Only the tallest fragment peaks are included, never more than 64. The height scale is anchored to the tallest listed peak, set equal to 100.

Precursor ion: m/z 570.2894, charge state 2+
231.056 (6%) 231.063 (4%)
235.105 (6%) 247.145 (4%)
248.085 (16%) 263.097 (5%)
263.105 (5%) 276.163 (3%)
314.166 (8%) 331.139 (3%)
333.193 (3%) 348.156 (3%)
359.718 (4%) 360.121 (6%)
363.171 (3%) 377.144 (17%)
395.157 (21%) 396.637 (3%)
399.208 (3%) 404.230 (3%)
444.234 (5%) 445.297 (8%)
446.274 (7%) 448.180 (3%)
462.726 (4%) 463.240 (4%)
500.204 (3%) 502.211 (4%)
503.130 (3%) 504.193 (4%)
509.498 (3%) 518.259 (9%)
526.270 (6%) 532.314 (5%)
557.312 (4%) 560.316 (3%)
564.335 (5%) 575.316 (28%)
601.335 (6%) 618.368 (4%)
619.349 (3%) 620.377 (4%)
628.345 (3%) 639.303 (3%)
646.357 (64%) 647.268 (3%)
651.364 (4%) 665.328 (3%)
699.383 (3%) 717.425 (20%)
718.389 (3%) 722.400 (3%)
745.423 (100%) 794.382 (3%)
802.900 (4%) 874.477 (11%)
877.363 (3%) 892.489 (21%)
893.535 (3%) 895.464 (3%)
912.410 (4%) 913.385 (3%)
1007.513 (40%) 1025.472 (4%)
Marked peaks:
248.085 → y2 +DN
395.157 → y3 +F
333.193 → b3 +KGF
446.274 → b4 +L
575.316 → b5 +E
646.357 → b6 +A
745.423 → b7 +V
892.489 → b8 +F
1007.513 → b9 +D
231.063 → y2-NH3
377.144 → y3-H2O
557.312 → b5-H2O
628.345 → b6-H2O
874.477 → b8-H2O
717.425 → a7
247.145 → internal-VF
Putative IDs:
* KGFLEAVFDN [near certain]
Modifications: none
Molecular formula: C53H78N12O16
Calculated monoisotopic mass: 1138.5659 Da
Protein: Superoxide dismutase (CCNA_03672, A0A0H3CDZ7)
Protein positions: 170-179
Specificity: one end was not made by the enzyme

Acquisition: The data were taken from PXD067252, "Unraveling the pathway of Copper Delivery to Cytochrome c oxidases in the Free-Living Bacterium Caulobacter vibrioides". Organism of origin: Caulobacter vibrioides NA1000. Experimental condition: strain: NA1000; material: whole cells. Proteins were cut into peptides with trypsin. The spectra were recorded on timsTOF Pro.